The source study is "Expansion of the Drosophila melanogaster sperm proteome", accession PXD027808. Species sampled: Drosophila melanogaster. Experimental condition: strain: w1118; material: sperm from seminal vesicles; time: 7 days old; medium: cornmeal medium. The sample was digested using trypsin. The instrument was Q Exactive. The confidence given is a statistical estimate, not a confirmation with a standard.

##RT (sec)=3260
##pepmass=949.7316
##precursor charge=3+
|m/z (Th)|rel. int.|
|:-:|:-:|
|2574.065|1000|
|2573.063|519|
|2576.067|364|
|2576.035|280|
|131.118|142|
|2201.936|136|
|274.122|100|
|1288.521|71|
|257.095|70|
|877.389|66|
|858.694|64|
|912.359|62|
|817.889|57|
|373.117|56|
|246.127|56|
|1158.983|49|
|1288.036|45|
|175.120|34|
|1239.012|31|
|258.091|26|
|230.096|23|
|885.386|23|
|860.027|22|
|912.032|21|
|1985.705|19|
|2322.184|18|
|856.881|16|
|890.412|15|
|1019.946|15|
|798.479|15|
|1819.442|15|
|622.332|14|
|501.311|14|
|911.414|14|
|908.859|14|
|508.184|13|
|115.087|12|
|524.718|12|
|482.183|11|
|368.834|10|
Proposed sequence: LC(cam)PC(cam)DYC(cam)EDEFDREC(cam)PTVPTKR [90%]
Mods: carbamidomethylation on C2, carbamidomethylation on C4, carbamidomethylation on C7 and carbamidomethylation on C15 | Elemental formula: C117H179N33O42S4 | Precursor mass error: -1.4 ppm | Share of listed intensity explained: 50% | Backbone bonds with an ion: 11 of 21 | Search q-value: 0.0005 | Residues whose order the peaks leave open: C7-D9, E10-D12, R13-C15, P16-V18, P19-K21
Ions assigned:
175.120 → y1
501.311 → y4
798.479 → y7
622.332 → y10++
817.889 → y13++
1019.946 → y16++
2201.936 → y17
1158.983 → y18++
1239.012 → y19++
2574.065 → y20
858.694 → y20+++
912.032 → y21+++
274.122 → b2
246.127 → a2
230.096 → int C(cam)P-CO
258.091 → int C(cam)P
373.117 → int PC(cam)D
912.359 → y21+++ 13C